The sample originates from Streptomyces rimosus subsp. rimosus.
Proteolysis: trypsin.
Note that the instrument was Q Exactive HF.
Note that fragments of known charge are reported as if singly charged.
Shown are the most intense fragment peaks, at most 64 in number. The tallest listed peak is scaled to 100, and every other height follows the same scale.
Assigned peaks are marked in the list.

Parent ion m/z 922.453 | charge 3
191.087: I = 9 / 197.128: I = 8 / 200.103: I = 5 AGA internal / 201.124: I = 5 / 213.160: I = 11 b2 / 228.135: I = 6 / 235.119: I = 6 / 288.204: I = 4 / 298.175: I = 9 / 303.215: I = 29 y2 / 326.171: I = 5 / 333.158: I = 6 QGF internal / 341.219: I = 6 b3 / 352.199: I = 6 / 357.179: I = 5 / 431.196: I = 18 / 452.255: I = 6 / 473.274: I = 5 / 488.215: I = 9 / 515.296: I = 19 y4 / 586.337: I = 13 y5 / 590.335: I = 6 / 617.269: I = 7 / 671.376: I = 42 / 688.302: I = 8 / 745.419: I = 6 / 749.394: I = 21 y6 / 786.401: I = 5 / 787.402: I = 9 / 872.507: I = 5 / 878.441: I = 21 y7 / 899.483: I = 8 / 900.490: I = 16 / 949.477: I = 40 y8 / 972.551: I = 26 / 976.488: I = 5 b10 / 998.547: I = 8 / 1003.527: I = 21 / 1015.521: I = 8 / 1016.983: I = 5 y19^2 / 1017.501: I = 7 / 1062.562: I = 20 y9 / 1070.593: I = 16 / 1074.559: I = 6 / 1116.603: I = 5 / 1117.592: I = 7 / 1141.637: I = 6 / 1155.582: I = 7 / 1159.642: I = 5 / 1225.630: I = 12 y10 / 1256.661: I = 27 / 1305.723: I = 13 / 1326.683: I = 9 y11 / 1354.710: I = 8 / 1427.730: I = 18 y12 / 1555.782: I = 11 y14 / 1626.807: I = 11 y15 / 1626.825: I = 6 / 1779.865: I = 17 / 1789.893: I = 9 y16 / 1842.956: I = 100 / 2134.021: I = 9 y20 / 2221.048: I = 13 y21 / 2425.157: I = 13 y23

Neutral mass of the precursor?
The neutral mass is 2764.337 Da, from (m/z − 1.00728) × 3.

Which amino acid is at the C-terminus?
It is arginine (R).

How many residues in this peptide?
26 residues in total.

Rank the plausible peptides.
- LVQGFSTGGEYAGATTYIAEYAPDKR (99%)

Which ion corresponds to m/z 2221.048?
That peak, m/z 2221.048, is y21: the last 21 residues (STGGEYAGATTYIAEYAPDKR), charge 1+.

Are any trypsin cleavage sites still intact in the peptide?
missed=1; after K25.

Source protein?
Proline/betaine transporter (proP3, A0ABY3ZCG1), residues 165 to 190.